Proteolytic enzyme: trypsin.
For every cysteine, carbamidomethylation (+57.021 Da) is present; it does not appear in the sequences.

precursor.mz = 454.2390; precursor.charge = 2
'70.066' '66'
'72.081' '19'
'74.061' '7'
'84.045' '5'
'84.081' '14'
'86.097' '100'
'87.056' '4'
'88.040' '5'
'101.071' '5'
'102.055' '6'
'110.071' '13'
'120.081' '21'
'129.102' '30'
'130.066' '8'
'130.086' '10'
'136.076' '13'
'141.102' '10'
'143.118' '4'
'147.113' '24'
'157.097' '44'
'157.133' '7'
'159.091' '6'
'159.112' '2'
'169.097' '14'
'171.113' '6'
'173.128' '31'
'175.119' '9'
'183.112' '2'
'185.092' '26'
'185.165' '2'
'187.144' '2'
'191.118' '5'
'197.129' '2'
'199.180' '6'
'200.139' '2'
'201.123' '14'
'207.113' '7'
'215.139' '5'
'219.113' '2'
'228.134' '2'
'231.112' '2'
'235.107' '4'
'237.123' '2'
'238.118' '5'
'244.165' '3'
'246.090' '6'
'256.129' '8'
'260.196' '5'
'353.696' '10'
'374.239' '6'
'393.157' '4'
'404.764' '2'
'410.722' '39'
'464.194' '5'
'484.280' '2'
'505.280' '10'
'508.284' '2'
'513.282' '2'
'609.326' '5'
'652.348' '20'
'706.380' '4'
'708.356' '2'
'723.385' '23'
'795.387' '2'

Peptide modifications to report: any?
None to report.

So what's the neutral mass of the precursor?
906.463 Da = 2 × (m/z − 1.00728).

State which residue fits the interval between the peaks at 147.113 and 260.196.
That is a gap of 113.083, so it matches leucine or isoleucine (L/I) (residue mass 113.084).

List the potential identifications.
SPAFMNIK
Estimated confidence: 99%

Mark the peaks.
- 70.066: imm(P)
- 84.081: imm(K-NH3)
- 86.097: imm(L/I)
- 87.056: imm(N)
- 120.081: imm(F)
- 129.102: y1-H2O
- 130.086: y1-NH3
- 141.102: int(PA-CO)
- 147.113: y1
- 157.097: a2
- 169.097: int(PA)
- 185.092: b2
- 191.118: int(AF-CO)
- 219.113: int(AF)
- 228.134: a3
- 238.118: b3-H2O
- 246.090: int(MN)
- 256.129: b3
- 260.196: y2
- 374.239: y3
- 393.157: int(FMN)
- 410.722: y7++
- 464.194: int(AFMN)
- 505.280: y4
- 652.348: y5
- 723.385: y6

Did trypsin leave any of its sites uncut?
No missed sites.

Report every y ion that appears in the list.
y1, y2, y3, y4, y5, y6 and y7.

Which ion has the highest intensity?
m/z 86.097 represents imm(L/I), namely the immonium ion of leucine or isoleucine.

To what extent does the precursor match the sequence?
Error in ppm: +0.1 (calculated m/z 454.2389).